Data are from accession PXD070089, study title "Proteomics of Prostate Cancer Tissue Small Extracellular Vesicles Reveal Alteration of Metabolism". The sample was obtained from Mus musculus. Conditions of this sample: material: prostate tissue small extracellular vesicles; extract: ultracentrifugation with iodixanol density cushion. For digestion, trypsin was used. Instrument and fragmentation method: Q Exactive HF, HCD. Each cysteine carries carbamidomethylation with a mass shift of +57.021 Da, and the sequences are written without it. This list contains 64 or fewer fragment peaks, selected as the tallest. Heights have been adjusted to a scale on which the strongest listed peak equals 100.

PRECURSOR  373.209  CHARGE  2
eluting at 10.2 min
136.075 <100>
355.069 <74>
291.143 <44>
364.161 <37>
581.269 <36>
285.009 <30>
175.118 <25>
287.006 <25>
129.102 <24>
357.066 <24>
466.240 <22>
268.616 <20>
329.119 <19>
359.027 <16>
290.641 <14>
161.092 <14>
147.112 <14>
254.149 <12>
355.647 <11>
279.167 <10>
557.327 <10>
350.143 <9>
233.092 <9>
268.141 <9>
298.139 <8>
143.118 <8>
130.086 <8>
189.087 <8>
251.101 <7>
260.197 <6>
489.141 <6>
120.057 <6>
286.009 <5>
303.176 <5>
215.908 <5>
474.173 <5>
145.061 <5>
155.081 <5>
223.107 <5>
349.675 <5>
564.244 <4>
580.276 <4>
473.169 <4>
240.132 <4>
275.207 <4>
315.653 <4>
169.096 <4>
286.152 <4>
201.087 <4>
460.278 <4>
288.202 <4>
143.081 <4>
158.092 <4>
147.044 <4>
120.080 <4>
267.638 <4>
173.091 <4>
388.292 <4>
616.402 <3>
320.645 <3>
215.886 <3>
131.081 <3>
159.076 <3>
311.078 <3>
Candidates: no reliable match